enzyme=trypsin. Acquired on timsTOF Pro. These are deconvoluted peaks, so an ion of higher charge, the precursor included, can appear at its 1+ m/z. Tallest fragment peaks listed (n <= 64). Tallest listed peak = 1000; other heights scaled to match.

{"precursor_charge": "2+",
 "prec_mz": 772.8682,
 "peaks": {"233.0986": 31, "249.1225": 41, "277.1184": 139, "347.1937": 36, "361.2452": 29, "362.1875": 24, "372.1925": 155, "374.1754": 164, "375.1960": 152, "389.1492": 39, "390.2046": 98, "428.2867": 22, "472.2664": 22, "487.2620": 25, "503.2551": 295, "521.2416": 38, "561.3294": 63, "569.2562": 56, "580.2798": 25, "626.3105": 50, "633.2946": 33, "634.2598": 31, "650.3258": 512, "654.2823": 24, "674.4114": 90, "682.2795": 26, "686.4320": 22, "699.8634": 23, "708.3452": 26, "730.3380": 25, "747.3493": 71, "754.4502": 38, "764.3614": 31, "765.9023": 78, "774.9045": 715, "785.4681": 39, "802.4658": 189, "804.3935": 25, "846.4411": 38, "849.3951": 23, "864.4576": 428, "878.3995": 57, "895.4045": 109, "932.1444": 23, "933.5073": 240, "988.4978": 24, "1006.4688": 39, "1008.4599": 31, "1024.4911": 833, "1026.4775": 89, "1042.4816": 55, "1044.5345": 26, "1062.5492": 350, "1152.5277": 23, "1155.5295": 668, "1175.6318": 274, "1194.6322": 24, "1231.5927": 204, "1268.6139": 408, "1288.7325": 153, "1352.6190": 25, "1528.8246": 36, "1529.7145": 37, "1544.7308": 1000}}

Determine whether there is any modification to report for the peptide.
Yes, it bears carbamidomethylation on C5 and hydroxyisobutyrylation on K6.

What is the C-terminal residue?
That is arginine (R).

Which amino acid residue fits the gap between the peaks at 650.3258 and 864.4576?
The separation is 214.1318, consistent with lysine (K) with hydroxyisobutyrylation at residue mass 214.1317.

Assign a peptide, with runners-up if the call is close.
EFLMC[+57.0215]K[+86.0368]FQEAR
Match confidence: 90%
Not ruled out: none

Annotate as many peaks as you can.
a2 249.1225, b2 277.1184, b3-H2O 372.1925, y3 375.1960, b3 390.2046, y4 503.2551, b4 521.2416, y5-NH3 633.2946, y5 650.3258, y10 2+ 708.3452, y6-H2O 846.4411, y6 864.4576, b6 895.4045, y7-H2O 1006.4688, y7 1024.4911, b7 1042.4816, b8-H2O 1152.5277, y8 1155.5295, y9 1268.6139, precursor 1544.7308

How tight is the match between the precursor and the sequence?
m/z calculated: 772.8654. Resulting error: +3.6 ppm.